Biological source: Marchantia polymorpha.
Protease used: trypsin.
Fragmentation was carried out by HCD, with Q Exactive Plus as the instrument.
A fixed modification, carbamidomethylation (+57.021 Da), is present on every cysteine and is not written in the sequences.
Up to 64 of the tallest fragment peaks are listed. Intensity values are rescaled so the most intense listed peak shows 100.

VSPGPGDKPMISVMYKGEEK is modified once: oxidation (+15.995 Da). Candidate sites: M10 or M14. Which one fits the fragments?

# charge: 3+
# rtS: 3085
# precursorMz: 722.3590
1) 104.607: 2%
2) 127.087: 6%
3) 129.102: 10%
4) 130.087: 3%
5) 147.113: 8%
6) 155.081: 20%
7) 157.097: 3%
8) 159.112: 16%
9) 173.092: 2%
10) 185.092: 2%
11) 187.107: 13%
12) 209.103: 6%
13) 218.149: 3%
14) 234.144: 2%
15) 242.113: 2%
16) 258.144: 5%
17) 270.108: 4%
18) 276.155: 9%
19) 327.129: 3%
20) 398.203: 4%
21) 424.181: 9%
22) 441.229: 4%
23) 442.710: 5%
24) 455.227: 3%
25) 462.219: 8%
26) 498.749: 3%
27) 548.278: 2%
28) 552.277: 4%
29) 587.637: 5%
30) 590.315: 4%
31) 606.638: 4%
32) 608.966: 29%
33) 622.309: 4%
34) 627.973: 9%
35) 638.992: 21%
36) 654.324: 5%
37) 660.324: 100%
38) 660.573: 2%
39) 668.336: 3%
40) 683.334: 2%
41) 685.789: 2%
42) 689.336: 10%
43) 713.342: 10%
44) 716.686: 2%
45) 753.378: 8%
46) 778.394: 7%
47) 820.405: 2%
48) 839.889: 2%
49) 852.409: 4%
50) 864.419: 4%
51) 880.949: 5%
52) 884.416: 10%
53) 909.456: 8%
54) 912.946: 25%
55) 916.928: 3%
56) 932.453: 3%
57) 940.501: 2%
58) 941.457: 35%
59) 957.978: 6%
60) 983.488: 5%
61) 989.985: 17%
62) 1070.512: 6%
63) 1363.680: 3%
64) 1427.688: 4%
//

When tested against y7 at 884.416, y8 at 983.488 and y9 at 1070.512, the placement at M10 holds and the placement at M14 does not. M10 carries the modification: VSPGPGDKPM[+15.9949]ISVMYKGEEK.

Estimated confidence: 0.99
What each peak is: y1-H2O = 129.102 | y1-NH3 = 130.087 | y1 = 147.113 | a2 = 159.112 | b2 = 187.107 | internal-SPG = 242.113 | y2-H2O = 258.144 | internal-PGD = 270.108 | y2 = 276.155 | internal-GPGD = 327.129 | internal-PGDK = 398.203 | internal-PGPGD = 424.181 | y7++ = 442.710 | y4 = 462.219 | b11++ = 548.278 | internal-PGPGDK = 552.277 | y5 = 590.315 | y17+++ = 627.973 | y18+++ = 660.324 | y19+++ = 689.336 | p-NH3+++ = 716.686 | y6 = 753.378 | y13++ = 778.394 | y15++ = 864.419 | y16-CH4SO++ = 880.949 | y7 = 884.416 | y17-CH4SO++ = 909.456 | y16++ = 912.946 | y17-H2O++ = 932.453 | y17++ = 941.457 | y18-CH4SO++ = 957.978 | y8 = 983.488 | y18++ = 989.985 | y9 = 1070.512 | y12 = 1427.688